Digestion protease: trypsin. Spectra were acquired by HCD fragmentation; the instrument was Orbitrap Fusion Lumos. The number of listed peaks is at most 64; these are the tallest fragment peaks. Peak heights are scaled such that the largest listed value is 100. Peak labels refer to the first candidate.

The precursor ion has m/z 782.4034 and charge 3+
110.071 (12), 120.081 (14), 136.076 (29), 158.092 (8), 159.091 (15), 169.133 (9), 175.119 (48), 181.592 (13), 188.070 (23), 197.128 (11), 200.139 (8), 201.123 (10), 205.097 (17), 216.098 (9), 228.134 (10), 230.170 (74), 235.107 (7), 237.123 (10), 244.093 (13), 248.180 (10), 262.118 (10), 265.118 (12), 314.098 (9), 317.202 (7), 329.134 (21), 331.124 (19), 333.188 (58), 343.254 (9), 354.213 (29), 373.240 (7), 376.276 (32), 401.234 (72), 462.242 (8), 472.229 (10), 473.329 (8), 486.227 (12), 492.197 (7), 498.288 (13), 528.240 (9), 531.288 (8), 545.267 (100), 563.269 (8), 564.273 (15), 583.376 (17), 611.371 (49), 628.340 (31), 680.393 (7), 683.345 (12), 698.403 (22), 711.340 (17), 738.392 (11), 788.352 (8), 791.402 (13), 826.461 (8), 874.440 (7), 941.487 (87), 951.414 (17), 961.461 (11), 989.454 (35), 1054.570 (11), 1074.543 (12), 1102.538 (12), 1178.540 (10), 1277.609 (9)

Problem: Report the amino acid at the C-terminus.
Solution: Arginine [R].

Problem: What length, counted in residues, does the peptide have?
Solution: Number of residues: 19.

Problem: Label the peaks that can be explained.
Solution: 175.119 -> y1 +R | 333.188 -> y3 +GT | 545.267 -> y5 +PD | 788.352 -> y7 +QD | 951.414 -> y8 +Y | 1178.540 -> y10 +NL | 401.234 -> b2 +(tmt)-GN | 498.288 -> b3 +P | 611.371 -> b4 +L | 698.403 -> b5 +S | 826.461 -> b6 +Q | 941.487 -> b7 +D | 1054.570 -> b8 +I | 158.092 -> y1-17 | 216.098 -> y4-17^2 | 528.240 -> y5-17 | 680.393 -> b5-18 | 373.240 -> a2 | 583.376 -> a4 | 200.139 -> int LN-28 | 201.123 -> int LS | 228.134 -> int LN | 244.093 -> int QD | 331.124 -> int SQD | 136.076 -> Y immonium | 230.170 -> cleaved tag

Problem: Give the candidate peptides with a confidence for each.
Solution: (tmt)-GNPLSQDILNLYQDPDGTR [very high, 99%]

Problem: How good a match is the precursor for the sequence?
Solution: m/z (calc) = 782.4027; error = +0.9 ppm.

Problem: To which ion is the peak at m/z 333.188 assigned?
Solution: m/z 333.188 represents y3, namely the last 3 residues (GTR), charge 1+.

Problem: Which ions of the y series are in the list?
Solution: y1, y3, y5, y7, y8 and y10.